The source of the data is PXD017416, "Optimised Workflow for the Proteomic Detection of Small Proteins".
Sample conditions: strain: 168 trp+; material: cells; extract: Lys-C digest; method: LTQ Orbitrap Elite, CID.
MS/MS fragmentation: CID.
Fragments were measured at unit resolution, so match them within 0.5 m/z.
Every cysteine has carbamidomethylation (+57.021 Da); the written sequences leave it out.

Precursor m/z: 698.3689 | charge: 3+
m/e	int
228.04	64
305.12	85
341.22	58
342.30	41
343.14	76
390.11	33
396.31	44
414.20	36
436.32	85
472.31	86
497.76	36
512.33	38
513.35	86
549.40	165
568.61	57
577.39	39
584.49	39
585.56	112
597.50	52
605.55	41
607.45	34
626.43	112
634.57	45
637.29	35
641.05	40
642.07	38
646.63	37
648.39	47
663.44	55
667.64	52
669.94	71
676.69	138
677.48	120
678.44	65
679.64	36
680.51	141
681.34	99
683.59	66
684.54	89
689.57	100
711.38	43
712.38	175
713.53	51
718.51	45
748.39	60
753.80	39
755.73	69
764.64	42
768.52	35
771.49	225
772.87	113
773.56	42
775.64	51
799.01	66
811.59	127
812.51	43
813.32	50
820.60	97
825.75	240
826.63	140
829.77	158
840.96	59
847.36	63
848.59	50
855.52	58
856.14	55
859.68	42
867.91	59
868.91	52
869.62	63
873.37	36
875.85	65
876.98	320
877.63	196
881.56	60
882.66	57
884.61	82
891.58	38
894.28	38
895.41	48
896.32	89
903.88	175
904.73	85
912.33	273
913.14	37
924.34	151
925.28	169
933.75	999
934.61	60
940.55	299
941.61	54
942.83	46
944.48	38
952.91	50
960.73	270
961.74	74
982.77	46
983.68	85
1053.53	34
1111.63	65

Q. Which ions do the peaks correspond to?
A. y3 +SAK = 305.12; y4 +M = 436.32; y5 +L = 549.40; y6 +Y = 712.38; y7 +L = 825.75; y8 +D = 940.55; y9 +K[Carbamyl] = 1111.63; y15(2+) = 876.98; y16(2+) +I = 933.75; b3 +NII = 341.22; b6 +LDD = 684.54; b8 +AN = 869.62; b13(2+) = 772.87; b14(2+) +L = 829.77; y14-H2O(2+) = 811.59; y14(2+) or b14-H2O(2+) = 820.60; y6+i = 713.53; y7+i = 826.63; y8+i = 941.61

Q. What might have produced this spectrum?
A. {"NIILDDANLK[Carbamyl]DLYLMSAK": "85%", "other": "15%"}

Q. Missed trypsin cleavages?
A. None present.

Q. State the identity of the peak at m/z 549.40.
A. For m/z 549.40, the assignment is y5: the last 5 residues (LMSAK), charge 1+.